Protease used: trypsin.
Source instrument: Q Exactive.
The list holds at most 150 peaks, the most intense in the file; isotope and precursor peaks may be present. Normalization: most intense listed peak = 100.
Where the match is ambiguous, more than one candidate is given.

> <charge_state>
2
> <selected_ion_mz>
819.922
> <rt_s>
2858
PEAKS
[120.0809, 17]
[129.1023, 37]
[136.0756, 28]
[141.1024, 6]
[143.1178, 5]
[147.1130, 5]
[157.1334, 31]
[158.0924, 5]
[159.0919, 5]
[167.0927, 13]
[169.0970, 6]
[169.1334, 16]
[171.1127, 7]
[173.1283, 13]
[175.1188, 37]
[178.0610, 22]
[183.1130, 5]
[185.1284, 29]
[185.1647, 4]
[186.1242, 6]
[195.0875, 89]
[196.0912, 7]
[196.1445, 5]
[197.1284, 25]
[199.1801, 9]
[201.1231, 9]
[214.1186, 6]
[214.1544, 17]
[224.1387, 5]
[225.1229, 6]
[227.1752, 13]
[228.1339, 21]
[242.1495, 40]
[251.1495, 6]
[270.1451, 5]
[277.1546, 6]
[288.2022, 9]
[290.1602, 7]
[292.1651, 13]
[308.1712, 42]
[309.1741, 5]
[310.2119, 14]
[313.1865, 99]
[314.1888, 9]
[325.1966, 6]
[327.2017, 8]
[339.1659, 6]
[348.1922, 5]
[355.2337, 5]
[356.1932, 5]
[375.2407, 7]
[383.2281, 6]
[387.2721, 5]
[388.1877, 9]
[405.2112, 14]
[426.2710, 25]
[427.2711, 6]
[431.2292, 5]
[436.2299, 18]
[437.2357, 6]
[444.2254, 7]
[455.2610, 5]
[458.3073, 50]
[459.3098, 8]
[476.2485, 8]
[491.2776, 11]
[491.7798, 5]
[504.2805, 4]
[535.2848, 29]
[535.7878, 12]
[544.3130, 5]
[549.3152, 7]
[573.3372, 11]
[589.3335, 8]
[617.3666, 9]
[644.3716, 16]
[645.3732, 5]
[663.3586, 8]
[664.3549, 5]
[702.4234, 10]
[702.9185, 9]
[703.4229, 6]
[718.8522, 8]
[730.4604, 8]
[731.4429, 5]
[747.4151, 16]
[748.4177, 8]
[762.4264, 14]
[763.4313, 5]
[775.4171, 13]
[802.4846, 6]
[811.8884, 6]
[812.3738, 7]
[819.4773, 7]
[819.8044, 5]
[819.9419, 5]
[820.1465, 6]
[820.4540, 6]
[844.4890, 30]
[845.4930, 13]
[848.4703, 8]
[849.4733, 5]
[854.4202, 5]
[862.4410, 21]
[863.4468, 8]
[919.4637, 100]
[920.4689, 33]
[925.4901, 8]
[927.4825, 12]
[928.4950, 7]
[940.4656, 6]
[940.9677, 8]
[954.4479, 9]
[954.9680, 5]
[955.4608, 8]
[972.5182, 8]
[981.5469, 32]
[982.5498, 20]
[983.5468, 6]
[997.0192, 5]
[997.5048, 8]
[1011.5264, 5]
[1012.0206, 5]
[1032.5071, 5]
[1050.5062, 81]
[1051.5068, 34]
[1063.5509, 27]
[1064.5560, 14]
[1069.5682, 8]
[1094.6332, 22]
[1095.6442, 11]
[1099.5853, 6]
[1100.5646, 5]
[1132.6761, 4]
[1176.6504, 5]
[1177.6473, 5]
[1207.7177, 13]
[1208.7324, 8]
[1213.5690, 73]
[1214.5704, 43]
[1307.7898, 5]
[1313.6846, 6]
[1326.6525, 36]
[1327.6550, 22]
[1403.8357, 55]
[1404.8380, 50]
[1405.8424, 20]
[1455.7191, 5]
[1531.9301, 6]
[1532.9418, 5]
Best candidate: AIQLYMGSMADAVIR (firm)
Modified residues: none
Chemical formula: C71H119N19O21S2
Calculated mass: 1637.8269 Da
Cleavages seen: 13 of 14
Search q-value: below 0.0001
Precursor neutral mass: 1637.829 Da
Ion assignments: 175.1188 is y1 | 288.2022 is y2 | 387.2721 is y3 | 458.3073 is y4 | 573.3372 is y5 | 644.3716 is y6 | 775.4171 is y7 | 862.4410 is y8 | 919.4637 is y9 | 1050.5062 is y10 | 1213.5690 is y11 | 1326.6525 is y12 | 185.1284 is b2 | 313.1865 is b3 | 426.2710 is b4 | 589.3335 is b5 | 158.0924 is y1-NH3 | 718.8522 is y13-H2O^2+ | 157.1334 is a2 | 355.2337 is IQL internal | 405.2112 is QLY internal | 136.0756 is Imm-Y | 314.1888 is b3 iso1 | 427.2711 is b4 iso1 | 459.3098 is y4 iso1 | 645.3732 is y6 iso1 | 863.4468 is y8 iso1 | 920.4689 is y9 iso1 | 1051.5068 is y10 iso1 | 1214.5704 is y11 iso1 | 1327.6550 is y12 iso1